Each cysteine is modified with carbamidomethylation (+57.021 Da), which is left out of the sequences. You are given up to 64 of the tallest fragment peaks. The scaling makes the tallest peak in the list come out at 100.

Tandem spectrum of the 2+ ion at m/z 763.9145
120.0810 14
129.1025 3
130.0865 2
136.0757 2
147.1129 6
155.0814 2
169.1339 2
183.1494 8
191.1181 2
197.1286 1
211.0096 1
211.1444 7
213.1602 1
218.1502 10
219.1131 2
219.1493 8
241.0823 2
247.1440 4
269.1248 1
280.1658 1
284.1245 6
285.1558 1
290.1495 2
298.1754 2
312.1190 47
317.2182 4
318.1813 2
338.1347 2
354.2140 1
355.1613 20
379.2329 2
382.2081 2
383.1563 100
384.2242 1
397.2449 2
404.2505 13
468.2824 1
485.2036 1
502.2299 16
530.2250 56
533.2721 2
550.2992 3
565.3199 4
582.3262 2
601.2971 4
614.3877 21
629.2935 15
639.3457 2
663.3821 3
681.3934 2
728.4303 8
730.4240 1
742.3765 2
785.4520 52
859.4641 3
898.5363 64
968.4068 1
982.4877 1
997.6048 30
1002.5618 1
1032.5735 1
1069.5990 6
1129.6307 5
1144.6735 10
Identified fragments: [(383.1563, "b4"), (898.5363, "y9"), (530.2250, "b5"), (785.4520, "y8"), (312.1190, "b3"), (997.6048, "y10"), (614.3877, "y6"), (355.1613, "a4"), (502.2299, "a5"), (629.2935, "b6"), (120.0810, "F immonium"), (404.2505, "y4"), (1144.6735, "y11"), (218.1502, "y2"), (183.1494, "PI-CO internal"), (219.1493, "FV-CO internal"), (728.4303, "y7"), (211.1444, "PI internal"), (147.1129, "y1"), (284.1245, "a3"), (247.1440, "FV internal"), (317.2182, "y3"), (601.2971, "a6"), (129.1025, "y1-H2O"), (382.2081, "LGNP internal"), (742.3765, "b7"), (130.0865, "y1-NH3"), (219.1131, "AF internal"), (318.1813, "AFV internal"), (241.0823, "b2"), (397.2449, "PISV internal"), (290.1495, "AAF internal"), (191.1181, "AF-CO internal"), (298.1754, "PIS internal"), (384.2242, "y8-H2O++"), (285.1558, "LGN internal"), (269.1248, "GNP internal"), (468.2824, "PISVA internal"), (213.1602, "VL internal"), (280.1658, "PIS-H2O internal")]
Putative peptide: (pyro)-QEAAFVLGNPISVAK
Reliability: near certain
Mods: cyclisation to pyroglutamate on the N-terminus
Theoretical neutral mass: 1525.8140 Da
Explained intensity: 91%
Backbone bonds with an ion: 12 of 14
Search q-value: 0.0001
Protein: Glucokinase (glk, Q55855)
Location: 60-74
Species: Synechocystis sp.
Precursor neutral mass: 1525.814 Da
Stretches of unproven order: Q1-E2, P10-I11

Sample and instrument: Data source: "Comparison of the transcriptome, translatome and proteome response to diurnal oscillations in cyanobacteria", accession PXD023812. The analysed material came from Synechocystis sp. PCC 6803 substr. GT-I. Experimental condition: strain: PCC 6803 substrain GT-I; material: cells; medium: BG-11; setting: turbidostat photobioreactor, artificial day-night light regime, 7% CO2. Proteins were digested with trypsin. Setup: Q Exactive HF, HCD.